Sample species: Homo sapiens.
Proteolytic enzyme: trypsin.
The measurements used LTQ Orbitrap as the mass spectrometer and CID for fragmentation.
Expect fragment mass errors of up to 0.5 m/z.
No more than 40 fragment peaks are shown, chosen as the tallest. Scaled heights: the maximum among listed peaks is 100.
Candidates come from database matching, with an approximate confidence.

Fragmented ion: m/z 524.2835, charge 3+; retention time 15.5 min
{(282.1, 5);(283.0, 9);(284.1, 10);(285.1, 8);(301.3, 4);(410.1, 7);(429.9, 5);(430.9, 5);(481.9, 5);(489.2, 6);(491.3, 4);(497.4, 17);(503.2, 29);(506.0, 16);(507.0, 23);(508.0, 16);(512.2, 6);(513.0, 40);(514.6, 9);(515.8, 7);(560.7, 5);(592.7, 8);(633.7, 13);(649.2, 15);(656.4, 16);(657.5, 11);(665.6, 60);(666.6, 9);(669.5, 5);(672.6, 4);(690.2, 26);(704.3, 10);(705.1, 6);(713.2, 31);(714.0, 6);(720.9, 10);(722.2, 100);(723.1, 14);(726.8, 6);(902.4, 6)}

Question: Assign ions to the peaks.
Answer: y7 (902.4) | y12 2+ (665.6) | y13 2+ +L (722.2) | b7 (669.5) | b11 2+ (592.7) | b12 2+ +L (649.2) | b13 2+ +Q (713.2) | y8-H2O 2+ (507.0) | y12-H2O 2+ (656.4) | b3-NH3 (282.1)

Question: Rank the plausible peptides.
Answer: KLGGANKEM(ox)THLQK
Estimated confidence: 98%

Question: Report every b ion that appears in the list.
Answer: b7, b11, b12 and b13.

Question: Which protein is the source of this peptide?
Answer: Structural maintenance of chromosomes protein 1A (SMC1A, Q14683), residues 897 to 910.